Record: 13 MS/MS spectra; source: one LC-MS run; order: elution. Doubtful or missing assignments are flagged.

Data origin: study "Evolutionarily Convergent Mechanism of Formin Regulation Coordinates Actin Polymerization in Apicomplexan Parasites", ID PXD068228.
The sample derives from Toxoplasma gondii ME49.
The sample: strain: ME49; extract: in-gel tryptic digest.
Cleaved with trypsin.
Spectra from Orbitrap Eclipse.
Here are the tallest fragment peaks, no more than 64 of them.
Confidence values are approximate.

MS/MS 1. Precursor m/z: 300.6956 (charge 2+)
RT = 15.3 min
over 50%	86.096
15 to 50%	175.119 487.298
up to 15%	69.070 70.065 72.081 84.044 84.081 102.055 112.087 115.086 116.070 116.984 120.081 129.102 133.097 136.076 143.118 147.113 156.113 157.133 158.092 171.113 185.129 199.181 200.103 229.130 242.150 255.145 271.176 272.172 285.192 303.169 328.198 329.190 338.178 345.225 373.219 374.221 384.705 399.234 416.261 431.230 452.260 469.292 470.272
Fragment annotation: nothing assigned
Match: no reliable match

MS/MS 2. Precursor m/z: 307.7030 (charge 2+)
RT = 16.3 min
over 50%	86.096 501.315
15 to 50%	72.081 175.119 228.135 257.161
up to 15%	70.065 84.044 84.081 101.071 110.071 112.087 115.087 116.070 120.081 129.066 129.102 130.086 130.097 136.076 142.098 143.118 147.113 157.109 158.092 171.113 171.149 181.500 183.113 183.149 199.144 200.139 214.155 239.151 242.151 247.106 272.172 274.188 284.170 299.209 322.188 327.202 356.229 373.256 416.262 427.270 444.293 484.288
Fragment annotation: nothing assigned
Match: none found

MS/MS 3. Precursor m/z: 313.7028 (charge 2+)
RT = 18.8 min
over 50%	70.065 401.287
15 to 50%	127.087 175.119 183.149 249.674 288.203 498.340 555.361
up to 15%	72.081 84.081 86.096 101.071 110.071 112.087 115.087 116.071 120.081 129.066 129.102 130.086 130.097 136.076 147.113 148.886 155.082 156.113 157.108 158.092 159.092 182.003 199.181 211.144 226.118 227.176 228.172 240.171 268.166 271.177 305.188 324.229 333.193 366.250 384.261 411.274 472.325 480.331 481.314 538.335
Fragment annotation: nothing assigned
Match: not identified

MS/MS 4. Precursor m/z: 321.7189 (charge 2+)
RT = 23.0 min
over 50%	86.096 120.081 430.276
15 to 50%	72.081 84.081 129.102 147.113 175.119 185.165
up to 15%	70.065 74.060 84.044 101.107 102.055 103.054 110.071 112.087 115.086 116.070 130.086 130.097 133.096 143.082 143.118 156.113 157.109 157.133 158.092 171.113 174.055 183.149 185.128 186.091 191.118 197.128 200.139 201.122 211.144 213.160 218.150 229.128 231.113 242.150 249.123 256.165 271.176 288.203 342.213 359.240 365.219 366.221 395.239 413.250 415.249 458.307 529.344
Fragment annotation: nothing assigned
Match: unknown

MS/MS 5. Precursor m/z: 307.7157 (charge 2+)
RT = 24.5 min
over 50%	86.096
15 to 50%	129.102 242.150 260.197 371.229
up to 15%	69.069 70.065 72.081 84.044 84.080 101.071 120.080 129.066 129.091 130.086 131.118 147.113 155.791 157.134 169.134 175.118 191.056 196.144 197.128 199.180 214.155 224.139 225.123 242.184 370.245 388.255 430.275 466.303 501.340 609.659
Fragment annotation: nothing assigned
Match: no confident match

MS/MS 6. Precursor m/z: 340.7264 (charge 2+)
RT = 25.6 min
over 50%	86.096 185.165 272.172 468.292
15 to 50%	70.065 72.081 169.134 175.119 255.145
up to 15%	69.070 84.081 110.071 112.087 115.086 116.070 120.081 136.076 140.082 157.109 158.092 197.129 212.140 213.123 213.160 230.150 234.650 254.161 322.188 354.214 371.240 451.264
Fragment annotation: nothing assigned
Match: none found

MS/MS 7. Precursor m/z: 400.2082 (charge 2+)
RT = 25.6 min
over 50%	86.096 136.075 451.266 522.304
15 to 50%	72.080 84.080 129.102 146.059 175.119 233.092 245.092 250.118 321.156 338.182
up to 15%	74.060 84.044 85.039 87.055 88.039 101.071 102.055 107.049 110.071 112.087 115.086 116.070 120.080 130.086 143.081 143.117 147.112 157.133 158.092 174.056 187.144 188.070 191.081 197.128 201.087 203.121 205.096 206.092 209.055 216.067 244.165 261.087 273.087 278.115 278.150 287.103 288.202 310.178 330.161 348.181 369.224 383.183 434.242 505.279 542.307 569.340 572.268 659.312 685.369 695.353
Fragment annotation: nothing assigned
Match: no reliable match

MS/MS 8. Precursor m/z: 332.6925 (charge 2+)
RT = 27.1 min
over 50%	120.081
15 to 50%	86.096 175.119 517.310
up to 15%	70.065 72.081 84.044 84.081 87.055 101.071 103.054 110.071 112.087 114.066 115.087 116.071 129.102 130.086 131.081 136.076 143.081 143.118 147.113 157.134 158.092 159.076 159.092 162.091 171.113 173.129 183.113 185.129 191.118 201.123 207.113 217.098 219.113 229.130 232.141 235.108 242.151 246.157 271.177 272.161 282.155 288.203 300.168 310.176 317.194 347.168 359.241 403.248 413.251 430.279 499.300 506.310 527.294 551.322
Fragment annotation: nothing assigned
Match: no reliable match

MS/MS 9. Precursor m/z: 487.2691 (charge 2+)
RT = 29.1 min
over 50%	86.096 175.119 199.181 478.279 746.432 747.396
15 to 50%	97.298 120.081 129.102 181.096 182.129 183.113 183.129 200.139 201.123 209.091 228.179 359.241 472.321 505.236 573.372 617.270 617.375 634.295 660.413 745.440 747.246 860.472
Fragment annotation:
y1+ +R	175.119
y3+ +AI	359.241
y4+ +L	472.321
y5+ +T	573.372
b2-H2O+	209.091
L/I immonium	86.096
Match: EPSSTLAIR, 98%
Cleavages seen: 4 of 8
Stretches of unproven order: E1-S4, A7-I8

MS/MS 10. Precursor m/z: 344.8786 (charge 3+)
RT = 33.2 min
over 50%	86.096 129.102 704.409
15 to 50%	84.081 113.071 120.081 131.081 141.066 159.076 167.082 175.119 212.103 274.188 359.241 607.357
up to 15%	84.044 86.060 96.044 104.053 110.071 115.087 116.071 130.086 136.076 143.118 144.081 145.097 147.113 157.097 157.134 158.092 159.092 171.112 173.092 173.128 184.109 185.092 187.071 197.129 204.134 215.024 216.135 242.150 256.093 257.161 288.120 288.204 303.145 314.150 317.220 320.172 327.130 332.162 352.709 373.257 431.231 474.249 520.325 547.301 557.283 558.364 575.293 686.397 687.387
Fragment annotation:
y1+ +R	175.119
y2+ +V	274.188
y3+ +V	373.257
y4+ +F	520.325
y5+ +S	607.357
y6+ +P	704.409
y6++	352.709
y1-NH3+	158.092
y2-NH3+	257.161
y6-H2O+	686.397
y6-NH3+	687.387
a2+	173.128
PSF-H2O internal	314.150
PSF internal	332.162
PSFV internal	431.231
K-NH3 immonium	84.081
L/I immonium	86.096
F immonium	120.081
Match: LSKPSFVVR, 90%
Cleavages seen: 6 of 8
Stretches of unproven order: L1-K3

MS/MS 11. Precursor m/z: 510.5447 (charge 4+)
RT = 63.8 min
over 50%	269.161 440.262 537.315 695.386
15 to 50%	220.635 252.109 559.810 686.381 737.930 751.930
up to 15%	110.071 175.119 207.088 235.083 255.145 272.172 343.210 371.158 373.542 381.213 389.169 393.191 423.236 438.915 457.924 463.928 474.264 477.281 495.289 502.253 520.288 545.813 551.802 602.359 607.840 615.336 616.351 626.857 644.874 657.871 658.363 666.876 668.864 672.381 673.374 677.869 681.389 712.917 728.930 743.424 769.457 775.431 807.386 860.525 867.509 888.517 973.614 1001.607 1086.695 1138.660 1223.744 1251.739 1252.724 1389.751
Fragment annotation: nothing assigned
Match: not identified

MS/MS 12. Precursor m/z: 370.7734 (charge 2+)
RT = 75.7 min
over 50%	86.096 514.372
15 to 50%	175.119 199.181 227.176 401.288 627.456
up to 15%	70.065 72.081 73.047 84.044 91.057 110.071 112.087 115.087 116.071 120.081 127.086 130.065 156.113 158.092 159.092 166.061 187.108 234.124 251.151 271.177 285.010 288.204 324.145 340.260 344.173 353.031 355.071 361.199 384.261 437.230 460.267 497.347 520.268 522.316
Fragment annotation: nothing assigned
Match: no confident match

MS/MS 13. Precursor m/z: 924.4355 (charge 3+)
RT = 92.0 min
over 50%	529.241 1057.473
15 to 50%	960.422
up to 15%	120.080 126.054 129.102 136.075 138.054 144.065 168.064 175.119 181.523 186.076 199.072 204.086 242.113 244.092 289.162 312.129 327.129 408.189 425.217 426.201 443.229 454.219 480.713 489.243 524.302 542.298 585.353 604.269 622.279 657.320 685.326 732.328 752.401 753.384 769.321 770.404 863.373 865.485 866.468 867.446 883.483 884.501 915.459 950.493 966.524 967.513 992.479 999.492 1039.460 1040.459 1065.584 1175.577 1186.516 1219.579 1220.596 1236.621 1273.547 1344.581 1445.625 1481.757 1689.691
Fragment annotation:
y1+ +R	175.119
y2+ +N	289.162
y4+ +AE	489.243
y5+ +D	604.269
y6+ +Q	732.328
y7+ +M	863.373
y8+ +P	960.422
y8++	480.713
y9+ +P	1057.473
y9++	529.241
y10+ +E	1186.516
y11+ +S	1273.547
y12+ +A	1344.581
y13+ +T	1445.625
b5+	443.229
b6+ +V	542.298
b7+ +D	657.320
b8+ +L	770.404
b9+ +L	883.483
y9-H2O+	1039.460
b4-H2O+	312.129
b5-H2O+	425.217
b5-NH3+	426.201
b8-H2O+	752.401
b8-NH3+	753.384
b9-H2O+	865.485
b9-NH3+	866.468
b10-H2O+	966.524
b10-NH3+	967.513
b11-H2O+	1065.584
b15-NH3+	1481.757
NE internal	244.092
Match: ANGSIVDLLTVNETASEPPMQDAENR, 90%
Cleavages seen: 17 of 25
Stretches of unproven order: A1-I5, T10-E13, A23-E24